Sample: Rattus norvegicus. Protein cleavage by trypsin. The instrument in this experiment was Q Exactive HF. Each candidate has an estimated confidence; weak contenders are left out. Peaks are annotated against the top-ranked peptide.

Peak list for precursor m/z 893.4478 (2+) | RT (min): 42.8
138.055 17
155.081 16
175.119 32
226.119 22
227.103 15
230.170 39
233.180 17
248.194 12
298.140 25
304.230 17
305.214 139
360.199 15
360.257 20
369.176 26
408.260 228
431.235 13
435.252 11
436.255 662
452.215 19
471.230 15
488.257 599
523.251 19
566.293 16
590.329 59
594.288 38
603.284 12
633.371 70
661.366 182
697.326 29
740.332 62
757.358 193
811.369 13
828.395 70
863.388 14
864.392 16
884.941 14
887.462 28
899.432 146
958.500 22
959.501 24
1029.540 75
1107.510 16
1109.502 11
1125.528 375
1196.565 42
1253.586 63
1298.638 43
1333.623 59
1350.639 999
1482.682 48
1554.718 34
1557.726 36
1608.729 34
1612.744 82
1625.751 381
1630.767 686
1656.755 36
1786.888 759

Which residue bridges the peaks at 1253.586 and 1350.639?
A gap of 97.053 fits proline (P), residue mass 97.053.

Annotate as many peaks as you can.
* 175.119 = y1 +R
* 360.199 = y4 +GAG
* 431.235 = y5 +A
* 488.257 = y6 +G
* 603.284 = y7 +D
* 757.358 = y9 +PG
* 828.395 = y10 +A
* 899.432 = y11 +A
* 1125.528 = y13 +PE
* 1196.565 = y14 +A
* 1253.586 = y15 +G
* 1350.639 = y16 +P
* 436.255 = b1 +(+304.21)-M
* 590.329 = b3 +PG
* 661.366 = b4 +A
* 887.462 = b6 +PE
* 958.500 = b7 +A
* 1029.540 = b8 +A
* 1298.638 = b11 +PGD
* 471.230 = y6-NH3
* 740.332 = y9-NH3
* 811.369 = y10-NH3
* 1107.510 = y13-H2O
* 1333.623 = y16-NH3
* 408.260 = a1
* 633.371 = a4
* 884.941 = precursor-NH3^2+
* 155.081 = int PG
* 226.119 = int PGA
* 227.103 = int PE
* 298.140 = int APE
* 369.176 = int APEA
* 452.215 = int PGAPE
* 523.251 = int PGAPEA
* 305.214 = whole tag
* 959.501 = b7 isotope

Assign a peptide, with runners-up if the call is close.
(+304.21)-MPGAPEAAPGDGAGAGR
Chance of being right: 99%